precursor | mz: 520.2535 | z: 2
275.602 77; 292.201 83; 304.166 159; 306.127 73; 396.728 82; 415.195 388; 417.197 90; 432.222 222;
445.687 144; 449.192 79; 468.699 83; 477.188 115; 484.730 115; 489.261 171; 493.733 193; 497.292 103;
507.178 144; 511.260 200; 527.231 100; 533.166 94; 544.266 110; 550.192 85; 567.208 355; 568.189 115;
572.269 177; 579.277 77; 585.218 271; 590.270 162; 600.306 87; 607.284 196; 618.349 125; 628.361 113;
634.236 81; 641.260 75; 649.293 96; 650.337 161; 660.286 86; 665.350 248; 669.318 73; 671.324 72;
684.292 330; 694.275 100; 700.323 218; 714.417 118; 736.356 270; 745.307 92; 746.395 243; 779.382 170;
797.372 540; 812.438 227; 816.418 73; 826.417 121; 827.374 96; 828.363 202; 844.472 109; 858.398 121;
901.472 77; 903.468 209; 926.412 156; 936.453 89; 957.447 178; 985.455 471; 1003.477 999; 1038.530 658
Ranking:
1. LELVEQER with an aluminium ion in place of three protons (+23.958 Da); the site is not settled	0.90
Peak annotations:
304.166 → y2
415.195 → y3-NH3
432.222 → y3
567.208 → y4-H2O
568.189 → y4-NH3
585.218 → y4
590.270 → b5-H2O
684.292 → y5
736.356 → b6
797.372 → y6
926.412 → y7

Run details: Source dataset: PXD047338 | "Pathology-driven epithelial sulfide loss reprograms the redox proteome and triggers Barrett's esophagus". The sample was obtained from Homo sapiens. Recorded for this sample: material: esophageal biopsy. The enzyme used for digestion was trypsin. Spectra from timsTOF Pro 2.